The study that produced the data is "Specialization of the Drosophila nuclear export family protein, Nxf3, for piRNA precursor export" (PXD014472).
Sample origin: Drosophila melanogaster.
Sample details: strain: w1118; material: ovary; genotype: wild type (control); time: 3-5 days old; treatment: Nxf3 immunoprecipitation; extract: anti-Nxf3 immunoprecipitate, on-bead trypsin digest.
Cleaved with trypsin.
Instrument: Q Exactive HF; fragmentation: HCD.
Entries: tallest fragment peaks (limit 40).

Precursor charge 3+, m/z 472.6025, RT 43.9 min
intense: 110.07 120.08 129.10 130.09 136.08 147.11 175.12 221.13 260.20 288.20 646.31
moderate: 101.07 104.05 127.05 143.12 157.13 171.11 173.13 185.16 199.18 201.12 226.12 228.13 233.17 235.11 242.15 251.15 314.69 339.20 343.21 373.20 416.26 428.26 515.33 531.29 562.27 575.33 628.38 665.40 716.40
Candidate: TFLQTHIVTDIK
Probability: 65%
Competing matches: QVSKLKGDQGDLK [10%]
Matched peaks (top candidate): {"101.07": "imm Q", "110.07": "imm H", "120.08": "imm F", "129.10": "y1-18", "130.09": "y1-17", "147.11": "y1", "221.13": "a2", "260.20": "y2", "575.33": "y5"}